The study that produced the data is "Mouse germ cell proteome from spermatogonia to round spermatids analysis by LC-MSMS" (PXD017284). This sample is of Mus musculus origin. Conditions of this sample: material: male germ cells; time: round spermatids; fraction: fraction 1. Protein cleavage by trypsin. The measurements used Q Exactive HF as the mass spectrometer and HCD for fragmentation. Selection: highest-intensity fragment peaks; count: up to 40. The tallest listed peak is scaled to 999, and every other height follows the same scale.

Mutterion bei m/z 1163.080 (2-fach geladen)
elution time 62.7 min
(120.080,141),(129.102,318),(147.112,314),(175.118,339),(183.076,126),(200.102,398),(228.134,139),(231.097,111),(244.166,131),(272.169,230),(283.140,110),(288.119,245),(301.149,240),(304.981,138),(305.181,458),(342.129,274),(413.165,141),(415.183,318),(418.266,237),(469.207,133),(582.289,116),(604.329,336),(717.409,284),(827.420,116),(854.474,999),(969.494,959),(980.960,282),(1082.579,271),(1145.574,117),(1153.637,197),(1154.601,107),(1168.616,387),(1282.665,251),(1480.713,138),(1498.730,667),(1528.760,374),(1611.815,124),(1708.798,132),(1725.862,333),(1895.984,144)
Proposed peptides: {"AQTEGINISEEALN[Deamidated]HLGEIGTK": "99%"}
Mods: deamidation on N14; Theoretical neutral mass: 2324.1496 Da; From protein: RuvB-like 1 (Ruvbl1, P60122); Precursor neutral mass: 2324.145 Da
Fragment ions: 129.102 -> y1-H2O, 147.112 -> y1, 183.076 -> b2-NH3, 200.102 -> b2, 228.134 -> internal-IN, 231.097 -> internal-TE, 283.140 -> b3-H2O, 288.119 -> internal-TEG, 301.149 -> b3, 305.181 -> y3, 413.165 -> b4-NH3, 418.266 -> y4, 469.207 -> b5-H2O, 582.289 -> b6-H2O, 604.329 -> y6, 717.409 -> y7, 827.420 -> b8, 854.474 -> y8, 969.494 -> y9, 1082.579 -> y10, 1282.665 -> y12, 1480.713 -> y14-H2O, 1498.730 -> y14, 1611.815 -> y15, 1725.862 -> y16, 1895.984 -> y18